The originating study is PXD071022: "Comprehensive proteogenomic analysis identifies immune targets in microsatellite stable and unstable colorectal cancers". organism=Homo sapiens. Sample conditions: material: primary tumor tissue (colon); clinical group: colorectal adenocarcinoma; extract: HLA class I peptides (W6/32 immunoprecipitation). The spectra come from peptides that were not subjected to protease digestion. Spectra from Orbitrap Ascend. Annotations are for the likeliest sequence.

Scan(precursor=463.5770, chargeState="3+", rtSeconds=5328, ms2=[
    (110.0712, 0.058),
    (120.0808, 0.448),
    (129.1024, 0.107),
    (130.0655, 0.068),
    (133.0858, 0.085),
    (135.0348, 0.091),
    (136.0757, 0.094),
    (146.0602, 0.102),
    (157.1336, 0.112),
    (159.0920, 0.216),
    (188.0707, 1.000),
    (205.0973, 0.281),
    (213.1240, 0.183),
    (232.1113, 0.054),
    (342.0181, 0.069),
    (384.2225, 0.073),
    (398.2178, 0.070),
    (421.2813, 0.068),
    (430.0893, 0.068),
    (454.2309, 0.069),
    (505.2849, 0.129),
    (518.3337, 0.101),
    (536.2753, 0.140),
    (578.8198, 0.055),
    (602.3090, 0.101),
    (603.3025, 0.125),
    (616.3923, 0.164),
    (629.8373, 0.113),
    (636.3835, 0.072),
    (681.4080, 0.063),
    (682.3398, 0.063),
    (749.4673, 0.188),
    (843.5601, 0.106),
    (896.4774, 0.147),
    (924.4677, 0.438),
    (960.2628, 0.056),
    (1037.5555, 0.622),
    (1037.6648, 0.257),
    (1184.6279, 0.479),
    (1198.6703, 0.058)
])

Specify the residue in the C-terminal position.
That is tryptophan (W).

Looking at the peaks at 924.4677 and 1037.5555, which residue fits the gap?
A residue mass of 113.0841, that of leucine or isoleucine (L/I), matches the observed gap of 113.0878.

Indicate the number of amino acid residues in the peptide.
Its length is 10 residues.

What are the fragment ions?
110.0712 imm H, 120.0808 imm F, 159.0920 imm W, 205.0973 y1, 398.2178 b6++, 454.2309 b7-NH3++, 682.3398 b5, 896.4774 a7, 924.4677 b7, 1037.5555 b8, 1184.6279 b9

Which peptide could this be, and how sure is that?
{"KMREHLELFW": "confident"}